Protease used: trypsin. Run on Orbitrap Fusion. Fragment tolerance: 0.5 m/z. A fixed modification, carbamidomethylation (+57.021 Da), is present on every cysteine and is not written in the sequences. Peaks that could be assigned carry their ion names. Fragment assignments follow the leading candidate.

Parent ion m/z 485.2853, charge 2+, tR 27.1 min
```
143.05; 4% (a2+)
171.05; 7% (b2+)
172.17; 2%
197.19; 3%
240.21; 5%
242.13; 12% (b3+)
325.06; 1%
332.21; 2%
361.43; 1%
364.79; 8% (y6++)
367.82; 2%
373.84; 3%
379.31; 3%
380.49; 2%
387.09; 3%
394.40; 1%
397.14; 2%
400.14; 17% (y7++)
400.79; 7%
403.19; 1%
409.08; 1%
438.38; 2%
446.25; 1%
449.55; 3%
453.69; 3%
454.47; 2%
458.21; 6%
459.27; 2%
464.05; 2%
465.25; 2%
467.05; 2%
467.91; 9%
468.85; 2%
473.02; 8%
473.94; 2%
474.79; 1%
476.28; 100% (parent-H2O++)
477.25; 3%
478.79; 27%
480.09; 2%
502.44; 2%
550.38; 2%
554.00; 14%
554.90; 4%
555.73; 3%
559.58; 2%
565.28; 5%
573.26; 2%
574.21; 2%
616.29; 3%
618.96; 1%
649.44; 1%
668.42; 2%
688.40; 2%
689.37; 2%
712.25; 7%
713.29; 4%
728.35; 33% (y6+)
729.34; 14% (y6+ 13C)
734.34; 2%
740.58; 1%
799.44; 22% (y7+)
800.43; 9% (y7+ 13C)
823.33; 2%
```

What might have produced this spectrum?
GIAPELIEK
Certainty: 85%